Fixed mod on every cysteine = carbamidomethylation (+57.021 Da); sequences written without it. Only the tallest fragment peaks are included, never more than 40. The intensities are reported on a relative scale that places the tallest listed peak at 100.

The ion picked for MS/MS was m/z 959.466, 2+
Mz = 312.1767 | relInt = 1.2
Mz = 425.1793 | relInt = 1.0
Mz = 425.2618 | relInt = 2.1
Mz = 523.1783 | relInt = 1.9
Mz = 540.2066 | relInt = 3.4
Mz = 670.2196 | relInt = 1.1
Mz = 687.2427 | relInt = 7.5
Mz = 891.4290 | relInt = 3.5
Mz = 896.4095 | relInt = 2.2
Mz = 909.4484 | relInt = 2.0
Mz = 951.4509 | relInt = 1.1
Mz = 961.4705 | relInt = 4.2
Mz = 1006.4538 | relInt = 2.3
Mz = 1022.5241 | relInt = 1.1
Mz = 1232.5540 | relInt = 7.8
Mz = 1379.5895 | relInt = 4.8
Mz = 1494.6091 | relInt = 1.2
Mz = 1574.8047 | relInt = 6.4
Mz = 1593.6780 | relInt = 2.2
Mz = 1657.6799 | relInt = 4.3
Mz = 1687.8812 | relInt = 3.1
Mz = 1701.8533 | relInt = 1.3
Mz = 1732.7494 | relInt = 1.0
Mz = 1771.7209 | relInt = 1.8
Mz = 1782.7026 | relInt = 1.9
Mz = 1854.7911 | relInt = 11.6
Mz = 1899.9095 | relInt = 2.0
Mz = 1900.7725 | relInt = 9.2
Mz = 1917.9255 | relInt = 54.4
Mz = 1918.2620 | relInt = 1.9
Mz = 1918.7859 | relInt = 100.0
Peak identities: 909.4484 y8 | 1022.5241 y9 +L | 1701.8533 y16 | 896.4095 b9 | 891.4290 y8-H2O | 1917.9255 precursor
Candidate: TDGGSEVHILLFNSTGDR - tentative
Neutral mass: 1916.917 Da

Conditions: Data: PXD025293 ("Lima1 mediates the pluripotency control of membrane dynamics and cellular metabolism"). The sample was prepared from Mus musculus. Experimental condition: treatment: proximity-dependent biotinylation of Lima1 interactors; extract: anti-biotin antibody enrichment of biotinylated peptides. Enzyme used for proteolysis: trypsin. Data were collected on timsTOF Pro. Charge deconvolution was applied to those fragments whose charge was readable.